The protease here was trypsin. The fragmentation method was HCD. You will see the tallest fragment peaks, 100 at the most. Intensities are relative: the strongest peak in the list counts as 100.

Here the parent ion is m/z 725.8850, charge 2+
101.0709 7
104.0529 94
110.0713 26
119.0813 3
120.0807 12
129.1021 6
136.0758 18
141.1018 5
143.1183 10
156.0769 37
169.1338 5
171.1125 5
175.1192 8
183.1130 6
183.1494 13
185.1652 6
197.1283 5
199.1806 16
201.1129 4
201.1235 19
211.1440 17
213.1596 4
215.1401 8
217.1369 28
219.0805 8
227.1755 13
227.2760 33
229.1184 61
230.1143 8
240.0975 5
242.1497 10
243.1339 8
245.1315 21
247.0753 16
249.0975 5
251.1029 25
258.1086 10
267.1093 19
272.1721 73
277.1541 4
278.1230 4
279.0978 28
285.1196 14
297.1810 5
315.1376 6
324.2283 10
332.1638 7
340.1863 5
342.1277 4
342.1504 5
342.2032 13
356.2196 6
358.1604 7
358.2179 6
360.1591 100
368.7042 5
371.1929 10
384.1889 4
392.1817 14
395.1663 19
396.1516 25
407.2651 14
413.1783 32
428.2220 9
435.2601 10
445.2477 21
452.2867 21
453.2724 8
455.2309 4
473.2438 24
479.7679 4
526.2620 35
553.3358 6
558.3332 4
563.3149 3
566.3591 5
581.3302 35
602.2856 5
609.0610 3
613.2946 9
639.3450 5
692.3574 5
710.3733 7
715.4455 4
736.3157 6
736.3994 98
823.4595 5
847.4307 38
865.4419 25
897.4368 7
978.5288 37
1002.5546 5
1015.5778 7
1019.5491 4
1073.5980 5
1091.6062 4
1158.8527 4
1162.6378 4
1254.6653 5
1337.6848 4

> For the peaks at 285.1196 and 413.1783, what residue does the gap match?
The separation is 128.0587, consistent with glutamine (Q) at residue mass 128.0586.

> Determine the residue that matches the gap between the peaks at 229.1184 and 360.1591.
Difference 131.0407, in line with methionine (M) (residue mass 131.0405).

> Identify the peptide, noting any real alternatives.
LDMLIEPIIQEH
Estimated confidence: 0.99

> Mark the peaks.
156.0769 is y1; 285.1196 is y2; 413.1783 is y3; 526.2620 is y4; 639.3450 is y5; 736.3994 is y6; 368.7042 is y6++; 865.4419 is y7; 978.5288 is y8; 1091.6062 is y9; 1337.6848 is y11; 229.1184 is b2; 360.1591 is b3; 473.2438 is b4; 267.1093 is y2-H2O; 395.1663 is y3-H2O; 396.1516 is y3-NH3; 847.4307 is y7-H2O; 1073.5980 is y9-H2O; 342.1504 is b3-H2O; 455.2309 is b4-H2O; 201.1235 is a2; 332.1638 is a3; 445.2477 is a4; 183.1494 is PI-CO internal; 199.1806 is LI-CO internal; 211.1440 is PI internal; 215.1401 is IE-CO internal; 217.1369 is ML-CO internal; 219.0805 is DM-CO internal; 227.1755 is LI internal; 230.1143 is QE-CO internal; 240.0975 is QE-H2O internal; 242.1497 is IQ internal; 243.1339 is IE internal; 245.1315 is ML internal; 247.0753 is DM internal; 258.1086 is QE internal; 324.2283 is PII internal; 340.1863 is IEP internal; 356.2196 is LIE internal; 358.2179 is MLI internal; 371.1929 is IQE internal; 452.2867 is PIIQ internal; 453.2724 is LIEP internal; 581.3302 is PIIQE internal; 101.0709 is immonium Q; 104.0529 is immonium M; 110.0713 is immonium H